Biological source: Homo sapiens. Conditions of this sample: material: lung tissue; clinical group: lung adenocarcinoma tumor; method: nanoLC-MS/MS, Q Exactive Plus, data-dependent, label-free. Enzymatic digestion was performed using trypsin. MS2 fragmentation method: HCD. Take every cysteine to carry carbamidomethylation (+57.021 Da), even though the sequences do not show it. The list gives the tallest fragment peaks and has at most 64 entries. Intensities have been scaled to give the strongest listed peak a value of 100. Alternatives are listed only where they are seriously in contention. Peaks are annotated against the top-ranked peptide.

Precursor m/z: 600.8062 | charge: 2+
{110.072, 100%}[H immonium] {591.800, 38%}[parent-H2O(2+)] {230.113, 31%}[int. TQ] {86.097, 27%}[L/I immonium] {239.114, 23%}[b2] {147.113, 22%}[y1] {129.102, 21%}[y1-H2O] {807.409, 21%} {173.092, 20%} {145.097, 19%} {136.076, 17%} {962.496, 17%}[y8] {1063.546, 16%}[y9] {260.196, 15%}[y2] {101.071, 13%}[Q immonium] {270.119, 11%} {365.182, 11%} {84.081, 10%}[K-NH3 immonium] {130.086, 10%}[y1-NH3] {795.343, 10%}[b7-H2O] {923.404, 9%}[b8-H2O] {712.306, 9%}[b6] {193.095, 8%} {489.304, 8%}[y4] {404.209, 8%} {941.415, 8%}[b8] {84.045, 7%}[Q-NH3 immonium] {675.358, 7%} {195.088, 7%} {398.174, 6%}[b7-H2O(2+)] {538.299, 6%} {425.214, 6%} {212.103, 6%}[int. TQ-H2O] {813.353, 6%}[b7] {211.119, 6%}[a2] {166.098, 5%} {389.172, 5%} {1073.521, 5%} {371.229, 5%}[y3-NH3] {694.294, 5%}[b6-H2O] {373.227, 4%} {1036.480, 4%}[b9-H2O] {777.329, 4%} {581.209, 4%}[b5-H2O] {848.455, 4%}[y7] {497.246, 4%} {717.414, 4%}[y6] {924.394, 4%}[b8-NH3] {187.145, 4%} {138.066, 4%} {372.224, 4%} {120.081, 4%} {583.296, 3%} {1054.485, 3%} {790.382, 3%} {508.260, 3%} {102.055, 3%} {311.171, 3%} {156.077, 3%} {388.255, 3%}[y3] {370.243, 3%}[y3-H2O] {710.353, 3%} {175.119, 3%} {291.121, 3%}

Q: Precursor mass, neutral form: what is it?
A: By the relation M = (m/z − 1.00728) × 2, M is 1199.598 Da.

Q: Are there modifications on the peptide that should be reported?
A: Yes, it bears deamidation on N5.

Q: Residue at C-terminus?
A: K, that is, lysine.

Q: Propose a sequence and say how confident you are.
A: HTNMN[+0.9840]LTQLK
ID confidence: very high

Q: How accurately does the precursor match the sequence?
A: Error +0.8 ppm vs. calculated m/z 600.8057.

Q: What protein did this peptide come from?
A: Serum paraoxonase/arylesterase 2 (PON2, Q15165), residues 250 to 259.

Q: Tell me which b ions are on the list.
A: b2, b6, b7 and b8.

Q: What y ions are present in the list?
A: y1, y2, y3, y4, y6, y7, y8 and y9.